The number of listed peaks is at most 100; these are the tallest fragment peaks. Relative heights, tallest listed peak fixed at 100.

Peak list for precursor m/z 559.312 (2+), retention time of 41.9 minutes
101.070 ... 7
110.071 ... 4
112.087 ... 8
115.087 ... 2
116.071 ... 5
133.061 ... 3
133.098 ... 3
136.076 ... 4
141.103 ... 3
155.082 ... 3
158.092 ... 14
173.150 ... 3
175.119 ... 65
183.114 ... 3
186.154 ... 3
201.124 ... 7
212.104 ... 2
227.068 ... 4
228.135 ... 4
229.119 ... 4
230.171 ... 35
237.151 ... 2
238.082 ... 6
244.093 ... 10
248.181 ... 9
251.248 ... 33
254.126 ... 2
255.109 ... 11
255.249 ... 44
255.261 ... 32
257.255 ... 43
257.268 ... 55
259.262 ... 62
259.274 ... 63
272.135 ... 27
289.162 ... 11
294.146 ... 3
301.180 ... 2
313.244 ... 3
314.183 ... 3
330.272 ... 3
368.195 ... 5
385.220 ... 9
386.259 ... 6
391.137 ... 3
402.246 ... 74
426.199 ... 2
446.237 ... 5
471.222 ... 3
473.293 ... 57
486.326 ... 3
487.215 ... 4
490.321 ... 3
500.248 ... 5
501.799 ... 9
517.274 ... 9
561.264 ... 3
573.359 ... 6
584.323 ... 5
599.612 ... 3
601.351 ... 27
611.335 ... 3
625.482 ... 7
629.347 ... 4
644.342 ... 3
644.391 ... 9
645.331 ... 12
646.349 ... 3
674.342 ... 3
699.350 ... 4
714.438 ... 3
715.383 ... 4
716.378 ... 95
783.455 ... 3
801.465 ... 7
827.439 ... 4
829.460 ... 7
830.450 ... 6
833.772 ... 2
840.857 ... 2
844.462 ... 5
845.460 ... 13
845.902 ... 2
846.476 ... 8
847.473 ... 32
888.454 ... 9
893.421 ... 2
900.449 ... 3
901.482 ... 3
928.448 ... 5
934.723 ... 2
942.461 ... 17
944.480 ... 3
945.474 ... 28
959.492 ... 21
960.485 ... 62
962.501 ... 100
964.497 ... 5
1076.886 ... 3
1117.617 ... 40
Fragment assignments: 101.070 imm. Q | 112.087 imm. R-NH3 | 158.092 y1-NH3 | 175.119 y1 | 230.171 intact tag | 272.135 y2-NH3 | 289.162 y2 | 385.220 y3-NH3 | 402.246 y3 | 471.222 internal-QDLN | 473.293 b2 | 500.248 y4-NH3 | 501.799 y6(2+) | 517.274 y4 | 573.359 a3 | 584.323 b3-NH3 | 601.351 b3 | 645.331 y5 | 699.350 b4-NH3 | 714.438 internal-K(tmt)QDL | 716.378 b4 | 801.465 a5 | 829.460 b5 | 1117.617 precursor
Best candidate: DK(tmt)QDLNR
Confidence in the match: high, 99%
Modified residues: a TMT 6/10/11-plex tag on K2 | Molecular formula: C43[13C]4H81N14[15N]O16 | Calculated mass: 1116.6090 Da | Intensity explained: 39% | Bonds covered: 6 of 6 | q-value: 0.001 | From protein: Vitellogenin domain-containing protein (MGAL_10B068583, A0A8B6DJL7) | Location: 1439-1445 | Species: Mytilus galloprovincialis | Observed mass: 1116.609 Da

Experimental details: This sample is of Mytilus galloprovincialis origin. The sample: material: oocytes; multiplexed conditions: seawater control, DMSO 1.5 M, ethylene glycol 1.5 M, each cryoprotectant with flash freezing or monitored slow freezing; fraction: 1. Proteins were subjected to digestion with trypsin. The spectra were recorded on LTQ Orbitrap Elite.